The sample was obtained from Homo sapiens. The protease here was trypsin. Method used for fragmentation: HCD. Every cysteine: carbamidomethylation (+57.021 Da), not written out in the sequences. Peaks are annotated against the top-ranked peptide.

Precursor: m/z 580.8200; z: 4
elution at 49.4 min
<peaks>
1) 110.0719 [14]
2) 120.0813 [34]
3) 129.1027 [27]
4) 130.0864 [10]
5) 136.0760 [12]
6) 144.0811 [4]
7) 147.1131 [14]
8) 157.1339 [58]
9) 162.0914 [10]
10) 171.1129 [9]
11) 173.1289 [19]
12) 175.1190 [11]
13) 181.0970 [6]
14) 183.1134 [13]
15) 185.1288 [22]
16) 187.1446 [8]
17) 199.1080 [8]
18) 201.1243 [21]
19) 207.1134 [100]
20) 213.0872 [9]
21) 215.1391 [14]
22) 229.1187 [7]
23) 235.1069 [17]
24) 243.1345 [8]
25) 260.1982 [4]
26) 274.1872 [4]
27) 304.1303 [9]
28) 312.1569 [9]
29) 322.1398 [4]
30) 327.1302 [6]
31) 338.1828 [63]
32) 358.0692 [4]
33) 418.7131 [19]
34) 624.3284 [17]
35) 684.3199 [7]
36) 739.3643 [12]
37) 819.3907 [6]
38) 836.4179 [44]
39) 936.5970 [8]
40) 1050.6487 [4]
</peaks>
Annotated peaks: 147.1131: y(1) +K, 260.1982: y(2) +I, 624.3284: y(5) +NSY, 739.3643: y(6) +D, 836.4179: y(7) +P, 418.7131: y(7)^2, 235.1069: b(2) +SF, 322.1398: b(3) +S, 129.1027: y(1)-H2O, 130.0864: y(1)-NH3, 819.3907: y(7)-NH3, 304.1303: b(3)-H2O, 207.1134: a(2), 171.1129: internal LG, 173.1289: internal SL-CO, 183.1134: internal SL-H2O, 187.1446: internal TL-CO, 201.1243: internal SL, 213.0872: internal PD, 215.1391: internal TL, 327.1302: internal NPD, 120.0813: immonium F, 136.0760: immonium Y
Candidate sequences:
1) SFSLGPLRKAVTLNPDNSYIK (0.90)
Elemental formula: C105H170N28O31 | Monoisotopic mass: 2319.2587 Da | Precursor error: -3.4 ppm | Explained intensity: 63% | Bonds covered: 7 of 20 | Protein match: Interferon-induced protein with tetratricopeptide repeats 5 (IFIT5, Q13325) | Species: Homo sapiens | Neutral mass: 2319.251 Da | Order not shown by the fragments: S1-F2, L4-N14, N17-Y19